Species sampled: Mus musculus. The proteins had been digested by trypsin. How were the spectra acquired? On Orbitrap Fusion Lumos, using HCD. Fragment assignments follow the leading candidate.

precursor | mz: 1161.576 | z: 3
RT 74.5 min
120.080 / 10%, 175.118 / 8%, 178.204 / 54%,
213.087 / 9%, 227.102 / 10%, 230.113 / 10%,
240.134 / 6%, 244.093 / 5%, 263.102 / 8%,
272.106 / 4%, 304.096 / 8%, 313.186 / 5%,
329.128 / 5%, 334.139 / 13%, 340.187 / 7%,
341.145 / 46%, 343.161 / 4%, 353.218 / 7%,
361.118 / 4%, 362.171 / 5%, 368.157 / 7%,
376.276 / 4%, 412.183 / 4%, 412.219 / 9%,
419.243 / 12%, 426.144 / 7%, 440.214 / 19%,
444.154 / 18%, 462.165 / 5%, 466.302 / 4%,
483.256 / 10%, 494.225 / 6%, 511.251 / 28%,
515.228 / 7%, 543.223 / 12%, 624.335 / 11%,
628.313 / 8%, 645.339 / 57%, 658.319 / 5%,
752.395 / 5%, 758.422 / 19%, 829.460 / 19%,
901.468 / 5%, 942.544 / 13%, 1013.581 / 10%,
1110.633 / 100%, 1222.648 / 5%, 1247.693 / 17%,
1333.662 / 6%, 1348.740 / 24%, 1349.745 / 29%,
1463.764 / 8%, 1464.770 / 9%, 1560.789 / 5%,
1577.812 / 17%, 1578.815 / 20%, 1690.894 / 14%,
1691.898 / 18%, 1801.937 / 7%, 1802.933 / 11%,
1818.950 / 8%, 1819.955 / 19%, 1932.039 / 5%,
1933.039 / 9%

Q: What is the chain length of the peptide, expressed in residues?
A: It has 32 residues.

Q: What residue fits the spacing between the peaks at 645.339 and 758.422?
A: Difference 113.083, in line with leucine or isoleucine (L/I) (residue mass 113.084).

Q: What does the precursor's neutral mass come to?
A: Result 3481.706 Da; calc: (m/z − 1.00728) × 3.

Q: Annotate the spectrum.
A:
175.118,y1
419.243,y3
645.339,y5
758.422,y6
829.460,y7
942.544,y8
1013.581,y9
1110.633,y10
1247.693,y11
1348.740,y12
1463.764,y13
1577.812,y14
1690.894,y15
1818.950,y16
1932.039,y17
304.096,b3
361.118,b4
462.165,b5
628.313,y5-NH3
1560.789,y14-NH3
1801.937,y16-NH3
901.468,y16-NH3++
444.154,b5-H2O
543.223,b6-H2O
213.087,PD internal
227.102,PE internal
244.093,DQ internal
263.102,FD internal
313.186,AIQ internal
334.139,FDA internal
340.187,IPE internal
341.145,PDQ internal
343.161,DQV internal
353.218,PALA internal
362.171,VFD internal
440.214,PDQV internal
466.302,PALAI internal
511.251,PDQVA internal
624.335,PDQVAI internal
120.080,imm(F)
1349.745,y12 iso1
1464.770,y13 iso1
1578.815,y14 iso1
1691.898,y15 iso1
1802.933,y16-NH3 iso1
1933.039,y17 iso1

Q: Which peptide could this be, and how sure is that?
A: DGMGTVFDAFPDQVAIQLNDTHPALAIPELMR - very high, 99%

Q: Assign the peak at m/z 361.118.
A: m/z 361.118 = b4; the first 4 residues (DGMG), charge 1+.

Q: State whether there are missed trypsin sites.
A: No.

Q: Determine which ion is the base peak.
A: m/z: 1110.633 | Ion: y10 | Description: the last 10 residues (PALAIPELMR), charge 1+